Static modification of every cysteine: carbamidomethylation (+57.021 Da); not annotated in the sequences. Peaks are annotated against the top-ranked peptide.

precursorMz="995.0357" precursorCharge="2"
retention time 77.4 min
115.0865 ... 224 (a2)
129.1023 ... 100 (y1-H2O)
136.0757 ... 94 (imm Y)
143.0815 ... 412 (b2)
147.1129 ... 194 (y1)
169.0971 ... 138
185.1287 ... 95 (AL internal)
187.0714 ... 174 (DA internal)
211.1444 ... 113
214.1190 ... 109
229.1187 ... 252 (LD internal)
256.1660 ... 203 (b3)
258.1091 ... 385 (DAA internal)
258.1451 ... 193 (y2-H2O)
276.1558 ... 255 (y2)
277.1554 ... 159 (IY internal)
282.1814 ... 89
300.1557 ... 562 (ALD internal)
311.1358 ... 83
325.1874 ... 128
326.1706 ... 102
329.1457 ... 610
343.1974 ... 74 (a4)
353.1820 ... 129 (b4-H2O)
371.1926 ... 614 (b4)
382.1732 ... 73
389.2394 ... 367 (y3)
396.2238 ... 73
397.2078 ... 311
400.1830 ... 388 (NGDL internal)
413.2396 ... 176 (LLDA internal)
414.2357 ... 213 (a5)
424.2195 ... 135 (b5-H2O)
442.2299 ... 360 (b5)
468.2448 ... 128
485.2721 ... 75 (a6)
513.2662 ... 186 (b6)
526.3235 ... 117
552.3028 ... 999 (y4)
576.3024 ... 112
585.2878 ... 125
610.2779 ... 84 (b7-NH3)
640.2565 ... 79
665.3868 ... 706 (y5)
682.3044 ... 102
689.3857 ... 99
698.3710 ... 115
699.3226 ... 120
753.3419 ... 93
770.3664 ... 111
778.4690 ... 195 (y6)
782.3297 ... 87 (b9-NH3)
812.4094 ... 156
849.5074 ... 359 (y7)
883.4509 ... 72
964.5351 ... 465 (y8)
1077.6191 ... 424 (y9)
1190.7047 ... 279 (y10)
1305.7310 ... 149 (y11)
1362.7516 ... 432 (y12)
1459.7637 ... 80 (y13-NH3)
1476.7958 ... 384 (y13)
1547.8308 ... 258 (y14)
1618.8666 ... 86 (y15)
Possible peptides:
  AALDAANGDLLDAIIYLEK (0.99)
Elemental formula: C89H145N21O30; Calculated monoisotopic mass: 1988.0466 Da; Share of listed intensity explained: 77%; Backbone bonds with an ion: 17 of 18; Precursor neutral mass: 1988.057 Da; Order taken from the database: none

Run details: Digestion protease: trypsin. Instrument: Orbitrap Exploris 480 (fragmentation by HCD).